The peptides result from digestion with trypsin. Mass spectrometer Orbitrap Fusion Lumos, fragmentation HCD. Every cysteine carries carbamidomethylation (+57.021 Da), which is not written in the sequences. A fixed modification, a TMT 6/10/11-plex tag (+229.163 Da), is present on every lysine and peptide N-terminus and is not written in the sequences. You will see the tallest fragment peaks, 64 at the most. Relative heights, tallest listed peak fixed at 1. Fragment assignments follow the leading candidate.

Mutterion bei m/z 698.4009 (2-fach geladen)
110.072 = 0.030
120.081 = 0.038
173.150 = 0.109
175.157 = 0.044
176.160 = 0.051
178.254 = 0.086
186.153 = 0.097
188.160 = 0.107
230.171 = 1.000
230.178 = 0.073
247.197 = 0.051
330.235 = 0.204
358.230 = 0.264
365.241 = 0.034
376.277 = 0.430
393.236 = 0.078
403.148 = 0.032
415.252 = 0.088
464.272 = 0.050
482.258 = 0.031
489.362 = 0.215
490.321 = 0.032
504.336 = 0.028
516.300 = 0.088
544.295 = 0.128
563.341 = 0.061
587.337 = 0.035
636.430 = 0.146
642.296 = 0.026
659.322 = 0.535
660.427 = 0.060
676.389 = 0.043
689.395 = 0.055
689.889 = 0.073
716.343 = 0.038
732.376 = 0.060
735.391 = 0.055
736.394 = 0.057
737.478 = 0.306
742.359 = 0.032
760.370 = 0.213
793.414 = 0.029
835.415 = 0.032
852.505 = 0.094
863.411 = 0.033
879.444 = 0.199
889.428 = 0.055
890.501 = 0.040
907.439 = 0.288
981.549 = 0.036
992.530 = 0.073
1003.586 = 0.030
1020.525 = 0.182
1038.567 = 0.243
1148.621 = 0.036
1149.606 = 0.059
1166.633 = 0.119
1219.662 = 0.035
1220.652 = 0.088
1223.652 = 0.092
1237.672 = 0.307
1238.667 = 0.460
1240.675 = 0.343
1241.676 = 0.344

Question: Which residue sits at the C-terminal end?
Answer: Lysine (K)

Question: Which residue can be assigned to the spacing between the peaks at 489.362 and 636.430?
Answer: The difference is 147.068, which corresponds to phenylalanine (F), residue mass 147.068.

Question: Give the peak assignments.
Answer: 230.17 is cleaved tag | 659.32 is b(4) | 376.28 is y(1) | 737.48 is y(4) | 907.44 is b(6) | 358.23 is b(1) | 1038.57 is y(7) | 489.36 is y(2) | 760.37 is b(5) | 330.24 is a(1) | 879.44 is a(6) | 1020.53 is b(7) | 636.43 is y(3) | 544.30 is b(3) | 852.51 is y(5) | 415.25 is b(2) | 516.30 is a(3) | 992.53 is a(7) | 689.89 is precursor-NH3(2+) | 732.38 is a(5) | 689.40 is precursor-H2O(2+) | 889.43 is b(6)-H2O | 120.08 is immonium F | 981.55 is y(6) | 403.15 is GEDT internal | 742.36 is b(5)-H2O | 642.30 is b(4)-NH3

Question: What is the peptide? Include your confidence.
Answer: QGEDTFLK
Match probability: 99%

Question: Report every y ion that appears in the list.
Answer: y1, y2, y3, y4, y5, y6 and y7.

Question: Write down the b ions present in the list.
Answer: b1, b2, b3, b4, b5, b6 and b7.

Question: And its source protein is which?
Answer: Propeptide PepSY amd peptidase M4 (Dhaf_1316, B8G254), residues 510 to 517.